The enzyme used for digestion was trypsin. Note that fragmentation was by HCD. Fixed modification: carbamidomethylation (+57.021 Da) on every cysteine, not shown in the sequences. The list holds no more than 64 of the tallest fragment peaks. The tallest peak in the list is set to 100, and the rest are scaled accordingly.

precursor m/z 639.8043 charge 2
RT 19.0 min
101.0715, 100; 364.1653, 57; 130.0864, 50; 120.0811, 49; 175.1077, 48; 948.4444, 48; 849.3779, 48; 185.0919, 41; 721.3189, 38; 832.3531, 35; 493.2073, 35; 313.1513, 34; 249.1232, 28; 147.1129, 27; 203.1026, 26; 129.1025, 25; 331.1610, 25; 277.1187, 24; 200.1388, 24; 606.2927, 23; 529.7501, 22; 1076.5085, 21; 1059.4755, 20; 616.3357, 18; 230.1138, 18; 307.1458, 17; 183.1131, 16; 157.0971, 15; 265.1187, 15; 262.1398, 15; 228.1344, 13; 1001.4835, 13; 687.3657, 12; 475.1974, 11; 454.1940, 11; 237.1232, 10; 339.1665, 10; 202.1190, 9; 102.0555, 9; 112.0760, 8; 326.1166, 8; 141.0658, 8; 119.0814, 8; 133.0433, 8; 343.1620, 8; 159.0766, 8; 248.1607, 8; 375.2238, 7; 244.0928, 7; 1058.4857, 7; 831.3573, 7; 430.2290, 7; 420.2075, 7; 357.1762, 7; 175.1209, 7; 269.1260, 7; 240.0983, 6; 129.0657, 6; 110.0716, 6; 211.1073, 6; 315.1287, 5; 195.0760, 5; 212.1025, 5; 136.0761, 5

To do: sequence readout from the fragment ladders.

The precursor at m/z 639.8043 with charge 2+ has a neutral mass of 1277.594 Da.

Starting from water plus a proton (19.018), the y series reads from the C-terminus:
y1 147.1129: +128.0951 = K
y2 307.1458: +160.0329 = C(+57.02)
y3 364.1653: +57.0195 = G
y4 493.2073: +129.0420 = E
y5 606.2927: +113.0854 = L/I
y6 721.3189: +115.0262 = D
y7 849.3779: +128.0590 = Q
y8 948.4444: +99.0665 = V
y9 1076.5085: +128.0641 = Q
Delta (MH+ - last y): 202.09 = a gap that may be A + M, or T + T (this step gives no order)

Here is the b series, read from the N-terminus and starting from a proton (1.007):
b2 203.1026: +202.0953 = a gap that may be A + M, or T + T (this step gives no order)
b3 331.1610: +128.0584 = Q
b4 430.2290: +99.0680 = V

Partial sequence: {202.0953}QVQDLEGCK. L = Leu or Ile.

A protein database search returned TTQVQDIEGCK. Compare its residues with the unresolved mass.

TT weighs 202.095, for the gap of 202.0953.
The peptide's calculated mass is 1277.592 Da.

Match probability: 0.99
Annotated peaks: 101.0715 = Imm-Q, 364.1653 = y3, 130.0864 = y1-NH3, 175.1077 = a2, 948.4444 = y8, 849.3779 = y7, 185.0919 = b2-H2O, 721.3189 = y6, 832.3531 = y7-NH3, 493.2073 = y4, 313.1513 = b3-H2O, 147.1129 = y1, 203.1026 = b2, 129.1025 = y1-H2O, 331.1610 = b3, 200.1388 = int. QV-CO, 606.2927 = y5, 529.7501 = y9-H2O++, 1076.5085 = y9, 1059.4755 = y9-NH3, 230.1138 = int. TQ, 307.1458 = y2, 228.1344 = int. QV, 475.1974 = y4-H2O, 202.1190 = int. TQ-CO, 102.0555 = Imm-E, 133.0433 = Imm-C(cam), 343.1620 = int. VQD, 244.0928 = int. QD, 1058.4857 = y9-H2O, 430.2290 = b4, 357.1762 = int. QDI, 212.1025 = int. TQ-H2O